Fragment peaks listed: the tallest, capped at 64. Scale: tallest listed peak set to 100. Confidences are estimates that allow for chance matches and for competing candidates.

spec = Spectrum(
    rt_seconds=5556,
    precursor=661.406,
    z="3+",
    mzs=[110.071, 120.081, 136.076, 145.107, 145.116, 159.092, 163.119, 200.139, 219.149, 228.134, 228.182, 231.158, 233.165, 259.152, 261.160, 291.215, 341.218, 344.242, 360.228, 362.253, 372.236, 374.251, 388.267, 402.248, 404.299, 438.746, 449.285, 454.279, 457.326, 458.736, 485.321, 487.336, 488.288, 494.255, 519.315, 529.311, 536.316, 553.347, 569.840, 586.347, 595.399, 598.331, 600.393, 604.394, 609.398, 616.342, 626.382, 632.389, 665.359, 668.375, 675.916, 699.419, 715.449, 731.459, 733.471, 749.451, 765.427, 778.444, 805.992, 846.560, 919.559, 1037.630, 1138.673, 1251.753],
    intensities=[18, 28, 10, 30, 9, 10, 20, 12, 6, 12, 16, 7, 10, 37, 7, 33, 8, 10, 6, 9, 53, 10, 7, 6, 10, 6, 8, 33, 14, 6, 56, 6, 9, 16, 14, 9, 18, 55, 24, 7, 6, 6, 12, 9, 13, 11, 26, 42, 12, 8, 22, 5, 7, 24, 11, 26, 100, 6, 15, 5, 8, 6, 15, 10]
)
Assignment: [iTRAQ4plex]-NILFVITK[iTRAQ4plex]PDVYK[iTRAQ4plex]
How sure: 99%
PTMs: an iTRAQ 4-plex tag on the N-terminus, an iTRAQ 4-plex tag on K8 and an iTRAQ 4-plex tag on K13
Formula: C87[13C]9H156N19[15N]3O22
Calculated monoisotopic mass: 1981.1978 Da
Matched intensity: 71%
Bonds covered: 12 of 12
Stretches of unproven order: none
Ion assignments:
291.215: y1+
454.279: y2+
553.347: y3+
668.375: y4+
765.427: y5+
1037.630: y6+
519.315: y6++
1138.673: y7+
569.840: y7++
1251.753: y8+
626.382: y8++
675.916: y9++
749.451: y10++
805.992: y11++
259.152: b1+
372.236: b2+
485.321: b3+
632.389: b4+
731.459: b5+
609.398: b8++
536.316: y3-NH3+
600.393: b8-H2O++
231.158: a1+
344.242: a2+
457.326: a3+
604.394: a4+
233.165: internal LF-CO
261.160: internal LF
360.228: internal LFV
374.251: internal TK[iTRAQ4plex]
487.336: internal ITK[iTRAQ4plex]
120.081: immonium F
136.076: immonium Y

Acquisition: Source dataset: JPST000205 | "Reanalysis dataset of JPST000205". Material from Homo sapiens was analysed. The sample: strain: HCT116; material: cells; health: colorectal cancer; itraq mix: metastatic clone (116, 117) vs non-metastatic parent clone (114, 115). Peptides were generated by digestion with trypsin. The mass spectrometer used for acquisition was LTQ Orbitrap Velos.